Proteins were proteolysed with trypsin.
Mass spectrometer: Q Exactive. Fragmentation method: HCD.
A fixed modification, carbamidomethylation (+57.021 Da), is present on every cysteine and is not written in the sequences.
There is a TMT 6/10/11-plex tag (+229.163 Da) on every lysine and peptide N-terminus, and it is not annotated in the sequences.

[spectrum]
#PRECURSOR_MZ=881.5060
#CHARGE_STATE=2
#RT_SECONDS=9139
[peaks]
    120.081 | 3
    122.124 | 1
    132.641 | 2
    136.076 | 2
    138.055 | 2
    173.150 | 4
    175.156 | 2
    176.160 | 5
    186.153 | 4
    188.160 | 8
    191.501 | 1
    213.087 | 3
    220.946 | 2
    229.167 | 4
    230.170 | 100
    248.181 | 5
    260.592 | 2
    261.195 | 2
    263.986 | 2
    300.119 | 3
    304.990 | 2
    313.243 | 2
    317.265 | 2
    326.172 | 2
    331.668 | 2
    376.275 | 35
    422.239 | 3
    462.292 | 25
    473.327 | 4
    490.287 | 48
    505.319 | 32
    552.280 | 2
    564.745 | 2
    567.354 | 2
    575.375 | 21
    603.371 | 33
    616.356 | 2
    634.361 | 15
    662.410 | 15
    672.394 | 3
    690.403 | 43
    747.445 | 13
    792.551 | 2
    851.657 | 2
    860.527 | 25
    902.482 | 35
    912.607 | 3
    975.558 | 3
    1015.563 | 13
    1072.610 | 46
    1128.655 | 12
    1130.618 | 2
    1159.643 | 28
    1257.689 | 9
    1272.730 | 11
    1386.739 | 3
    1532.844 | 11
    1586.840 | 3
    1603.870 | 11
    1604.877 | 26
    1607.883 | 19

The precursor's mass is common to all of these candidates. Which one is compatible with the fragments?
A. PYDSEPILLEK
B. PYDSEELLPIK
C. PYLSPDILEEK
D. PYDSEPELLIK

Answer: C, PYLSPDILEEK. The b and y ions that match come to 6 for A, 4 for B, 17 for C and 4 for D.

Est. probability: 0.99
Matched peaks:
ion	m/z
y1	376.275
y2	505.319
y3	634.361
y4	747.445
y5	860.527
y6	975.558
y7	1072.610
y8	1159.643
y9	1272.730
b2	490.287
b3	603.371
b4	690.403
b6	902.482
b7	1015.563
b8	1128.655
b9	1257.689
b10	1386.739
y3-H2O	616.356
b4-H2O	672.394
a2	462.292
a3	575.375
a4	662.410
int. PD	213.087
int. SPD	300.119
int. PDI	326.172
Y immonium	136.076
whole tag	230.170